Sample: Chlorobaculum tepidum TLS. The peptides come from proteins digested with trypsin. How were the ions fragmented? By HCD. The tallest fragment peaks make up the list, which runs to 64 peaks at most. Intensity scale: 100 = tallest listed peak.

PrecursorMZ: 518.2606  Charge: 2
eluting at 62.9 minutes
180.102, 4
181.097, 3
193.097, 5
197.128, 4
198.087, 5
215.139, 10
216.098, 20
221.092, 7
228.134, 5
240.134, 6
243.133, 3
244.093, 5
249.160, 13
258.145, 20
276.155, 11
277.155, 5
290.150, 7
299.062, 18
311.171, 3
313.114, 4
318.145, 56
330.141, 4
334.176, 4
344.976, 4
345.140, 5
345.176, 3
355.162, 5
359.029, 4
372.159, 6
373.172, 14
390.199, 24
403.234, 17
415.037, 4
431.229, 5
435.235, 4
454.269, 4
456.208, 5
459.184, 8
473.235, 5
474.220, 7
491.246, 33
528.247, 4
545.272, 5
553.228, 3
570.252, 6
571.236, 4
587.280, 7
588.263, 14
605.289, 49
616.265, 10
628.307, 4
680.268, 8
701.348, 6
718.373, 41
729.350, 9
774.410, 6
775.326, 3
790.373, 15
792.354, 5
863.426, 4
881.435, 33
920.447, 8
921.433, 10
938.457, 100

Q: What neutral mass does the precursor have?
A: Multiplying (m/z − 1.00728) by 2 gives a neutral mass of 1034.507 Da.

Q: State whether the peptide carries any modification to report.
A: No modification to report.

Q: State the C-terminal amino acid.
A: It is lysine (K).

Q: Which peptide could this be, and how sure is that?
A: PGYINTNEK 99%

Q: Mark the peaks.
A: 193.097 [int GY-CO], 198.087 [int NT-H2O], 216.098 [int NT], 221.092 [int GY], 228.134 [int IN], 244.093 [int NE], 249.160 [int YI-CO], 258.145 [y2-H2O], 276.155 [y2], 277.155 [int YI], 290.150 [a3], 318.145 [b3], 330.141 [int NTN], 334.176 [int GYI], 345.140 [int TNE], 373.172 [y3-NH3], 390.199 [y3], 403.234 [a4], 431.229 [b4], 459.184 [int NTNE], 473.235 [y4-H2O], 474.220 [y4-NH3], 491.246 [y4], 528.247 [b5-NH3], 545.272 [b5], 587.280 [y5-H2O], 588.263 [y5-NH3], 605.289 [y5], 628.307 [b6-H2O], 701.348 [y6-NH3], 718.373 [y6], 863.426 [y7-H2O], 881.435 [y7], 920.447 [y8-H2O], 921.433 [y8-NH3], 938.457 [y8]

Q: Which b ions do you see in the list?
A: b3, b4 and b5.

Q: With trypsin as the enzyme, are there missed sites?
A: Zero.

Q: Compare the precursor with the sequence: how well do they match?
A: The calculated m/z is 518.2589, so the error is +3.3 ppm.

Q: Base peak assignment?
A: m/z 938.457 is assigned as y8, that is, the last 8 residues (GYINTNEK), charge 1+.